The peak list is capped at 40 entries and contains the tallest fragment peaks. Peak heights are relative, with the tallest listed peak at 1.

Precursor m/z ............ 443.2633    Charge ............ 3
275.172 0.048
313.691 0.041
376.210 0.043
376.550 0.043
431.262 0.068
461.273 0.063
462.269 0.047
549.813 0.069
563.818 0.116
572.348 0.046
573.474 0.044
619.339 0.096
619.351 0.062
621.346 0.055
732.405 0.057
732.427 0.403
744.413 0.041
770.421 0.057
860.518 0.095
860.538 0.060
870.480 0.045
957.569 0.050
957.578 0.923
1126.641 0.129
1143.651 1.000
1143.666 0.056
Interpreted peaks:
275.172 y2
461.273 y4
563.818 y10-17(2+)
619.339 y6
732.427 y7
860.518 y8
957.569 y9
1126.641 y10-17
1143.651 y10
Suggested sequence: ALWPKLSASVQK - 0.99
Modified residues: none
Mass error: +1.6 ppm
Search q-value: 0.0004
Source protein: Virion protein (A0A6M4B745)
Protein positions: 222-233
Precursor neutral mass: 1326.768 Da

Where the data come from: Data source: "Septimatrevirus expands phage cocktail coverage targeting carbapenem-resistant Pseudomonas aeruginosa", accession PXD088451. Proteolytic enzyme: trypsin. The measurements were made on timsTOF HT.